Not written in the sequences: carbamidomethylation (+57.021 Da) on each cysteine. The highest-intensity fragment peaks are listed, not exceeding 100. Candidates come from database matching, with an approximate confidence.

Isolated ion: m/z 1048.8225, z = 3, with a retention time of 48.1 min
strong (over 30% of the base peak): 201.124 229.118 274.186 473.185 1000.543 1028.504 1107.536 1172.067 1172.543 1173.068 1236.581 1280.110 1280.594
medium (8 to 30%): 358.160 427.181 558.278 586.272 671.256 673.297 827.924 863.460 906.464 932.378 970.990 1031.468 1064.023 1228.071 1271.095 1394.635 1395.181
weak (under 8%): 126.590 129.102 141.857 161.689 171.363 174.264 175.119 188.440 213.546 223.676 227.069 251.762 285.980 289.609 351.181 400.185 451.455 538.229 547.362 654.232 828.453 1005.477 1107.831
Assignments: y1+ +R = 175.119, y2+ +V = 274.186, y10+ = 1000.543, y18++ = 906.464, y19++ +E = 970.990, y20++ +D = 1028.504, y21++ +A = 1064.023, y22++ +S = 1107.536, y23++ +E = 1172.067, y24++ +E = 1236.581, b2+ +DL = 229.118, b3+ +E = 358.160, b4+ +D = 473.185, b5+ +L = 586.272, b6+ +S = 673.297, y24-NH3++ = 1228.071, y25-H2O++ = 1271.095, a2+ = 201.124, a5+ = 558.278
Plausible peptides:
1. DLEDLSEESADESAGAYAYKPIGASSVDVR - high
Chemical formula: C133H206N34O54; Theoretical neutral mass: 3143.4419 Da; Mass error: +1.2 ppm; Share of listed intensity explained: 56%; From protein: Inositol hexakisphosphate kinase 2 (IP6K2, Q9UHH9); Taxon: Homo sapiens; Order not fixed by the main ion series: D1-L2, S13-K20, P21-D28

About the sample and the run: The material is from Homo sapiens. The data were collected using HCD fragmentation.